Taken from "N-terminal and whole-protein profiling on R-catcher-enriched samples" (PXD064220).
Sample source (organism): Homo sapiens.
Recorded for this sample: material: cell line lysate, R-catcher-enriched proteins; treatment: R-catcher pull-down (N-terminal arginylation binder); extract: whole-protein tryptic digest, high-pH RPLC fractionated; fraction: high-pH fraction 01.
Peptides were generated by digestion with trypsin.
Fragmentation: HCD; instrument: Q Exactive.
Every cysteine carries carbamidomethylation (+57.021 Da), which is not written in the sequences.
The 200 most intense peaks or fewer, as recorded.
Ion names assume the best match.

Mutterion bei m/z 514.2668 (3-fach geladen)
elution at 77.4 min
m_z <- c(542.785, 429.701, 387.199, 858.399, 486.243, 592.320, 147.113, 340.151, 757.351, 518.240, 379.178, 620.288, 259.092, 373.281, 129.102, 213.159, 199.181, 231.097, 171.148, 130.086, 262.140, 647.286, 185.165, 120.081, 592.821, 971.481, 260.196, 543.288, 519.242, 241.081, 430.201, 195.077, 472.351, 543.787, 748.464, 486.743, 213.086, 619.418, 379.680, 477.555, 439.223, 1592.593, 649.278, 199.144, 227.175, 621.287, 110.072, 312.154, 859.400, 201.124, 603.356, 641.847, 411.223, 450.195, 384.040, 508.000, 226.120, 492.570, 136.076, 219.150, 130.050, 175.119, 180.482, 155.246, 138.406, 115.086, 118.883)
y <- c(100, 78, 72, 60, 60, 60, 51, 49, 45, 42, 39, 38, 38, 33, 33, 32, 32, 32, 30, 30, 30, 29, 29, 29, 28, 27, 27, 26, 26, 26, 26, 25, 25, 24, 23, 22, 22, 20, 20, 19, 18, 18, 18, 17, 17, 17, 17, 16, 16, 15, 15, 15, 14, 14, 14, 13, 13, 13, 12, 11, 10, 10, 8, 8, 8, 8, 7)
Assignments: 110.072 is immonium H; 129.102 is y1-H2O; 130.086 is y1-NH3; 147.113 is y1; 171.148 is VV-CO internal; 185.165 is VL-CO internal; 199.144 is VV internal; 199.181 is LL-CO internal; 213.159 is VL internal; 227.175 is LL internal; 231.097 is a2; 241.081 is b2-H2O; 259.092 is b2; 262.140 is y2; 340.151 is b3-H2O; 379.178 is y7++; 379.680 is y7++ isotope; 429.701 is y8++; 430.201 is y8++ isotope; 439.223 is b4-H2O; 486.243 is y9++; 486.743 is y9++ isotope; 542.785 is y10++; 543.288 is y10++ isotope; 543.787 is y10++ 2nd isotope; 592.320 is y11++; 592.821 is y11++ isotope; 620.288 is y6; 621.287 is y6 isotope; 757.351 is y7; 858.399 is y8; 859.400 is y8 isotope; 971.481 is y9
ID: EEVVLLTHGDSVDK - 0.99
PTMs: none
Theoretical neutral mass: 1539.7781 Da
Mass error: +0.3 ppm
Matched intensity: 64%
Source protein: GMP synthase [glutamine-hydrolyzing] (GMPS, P49915)
Organism: Homo sapiens
Order taken from the database: G9-V12